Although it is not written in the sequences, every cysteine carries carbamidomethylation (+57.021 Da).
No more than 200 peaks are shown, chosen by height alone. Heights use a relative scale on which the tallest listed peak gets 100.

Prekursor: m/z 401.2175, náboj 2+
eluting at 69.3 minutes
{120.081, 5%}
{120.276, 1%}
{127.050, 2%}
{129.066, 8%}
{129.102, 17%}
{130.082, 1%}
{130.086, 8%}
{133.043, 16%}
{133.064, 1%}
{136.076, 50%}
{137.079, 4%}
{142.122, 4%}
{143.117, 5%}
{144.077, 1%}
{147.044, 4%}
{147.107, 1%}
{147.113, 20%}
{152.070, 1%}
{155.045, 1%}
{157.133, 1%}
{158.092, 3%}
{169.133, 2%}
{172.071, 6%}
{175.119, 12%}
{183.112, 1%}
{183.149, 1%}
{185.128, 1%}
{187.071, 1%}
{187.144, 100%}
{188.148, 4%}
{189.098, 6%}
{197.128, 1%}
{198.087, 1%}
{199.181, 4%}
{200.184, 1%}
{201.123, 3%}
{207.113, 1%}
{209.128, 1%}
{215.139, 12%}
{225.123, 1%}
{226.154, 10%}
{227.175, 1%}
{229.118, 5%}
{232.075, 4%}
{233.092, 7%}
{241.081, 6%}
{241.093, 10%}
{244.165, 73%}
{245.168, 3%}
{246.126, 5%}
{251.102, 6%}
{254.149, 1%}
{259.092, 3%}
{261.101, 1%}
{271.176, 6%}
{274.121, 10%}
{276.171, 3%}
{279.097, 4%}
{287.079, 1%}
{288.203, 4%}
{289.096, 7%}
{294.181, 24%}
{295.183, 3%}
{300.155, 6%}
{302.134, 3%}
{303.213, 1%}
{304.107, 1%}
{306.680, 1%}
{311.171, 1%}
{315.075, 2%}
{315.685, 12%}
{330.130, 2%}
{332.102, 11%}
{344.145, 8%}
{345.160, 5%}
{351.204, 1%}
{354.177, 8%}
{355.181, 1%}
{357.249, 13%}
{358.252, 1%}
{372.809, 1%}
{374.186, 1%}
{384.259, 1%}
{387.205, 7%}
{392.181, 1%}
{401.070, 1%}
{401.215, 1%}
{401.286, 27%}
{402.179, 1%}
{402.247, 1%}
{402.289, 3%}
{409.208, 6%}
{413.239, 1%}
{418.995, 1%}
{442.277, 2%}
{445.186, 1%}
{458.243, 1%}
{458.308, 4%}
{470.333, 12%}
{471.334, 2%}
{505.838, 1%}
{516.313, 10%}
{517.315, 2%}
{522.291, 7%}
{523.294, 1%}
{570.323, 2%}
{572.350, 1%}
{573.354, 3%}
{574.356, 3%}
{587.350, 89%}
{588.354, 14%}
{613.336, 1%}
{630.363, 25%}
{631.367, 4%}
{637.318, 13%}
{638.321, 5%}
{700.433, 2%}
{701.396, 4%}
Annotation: 147.113 is y1 +K, 244.165 is y2 +P, 357.249 is y3 +L, 470.333 is y4 +L, 630.363 is y5 +C, 315.685 is y5++, 701.396 is y6 +A, 351.204 is y6++, 172.071 is b2 +[Carbamyl]-GA, 332.102 is b3 +C, 445.186 is b4 +L, 129.102 is y1-H2O, 130.086 is y1-NH3, 226.154 is y2-H2O, 613.336 is y5-NH3, 637.318 is b6-H2O, 144.077 is a2, 304.107 is a3, 401.215 is p++, 345.160 is internal ACL, 387.205 is internal CLL, 458.243 is internal ACLL, 133.043 is imm. C(cam), 245.168 is y2 isotope, 358.252 is y3 isotope, 471.334 is y4 isotope, 631.367 is y5 isotope, 638.321 is b6-H2O isotope
Call: [Carbamyl]-GACLLPK, probability 80%; another sequence or form, probability 20%

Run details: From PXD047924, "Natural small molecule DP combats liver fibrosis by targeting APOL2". Material from Homo sapiens was analysed. Recorded for this sample: strain: LX-2; material: hepatic stellate cells (live-cell labeling); comparison: 10 µM DP-PT probe versus no-probe control. Digestion: trypsin. Spectra were recorded on Q Exactive using HCD fragmentation.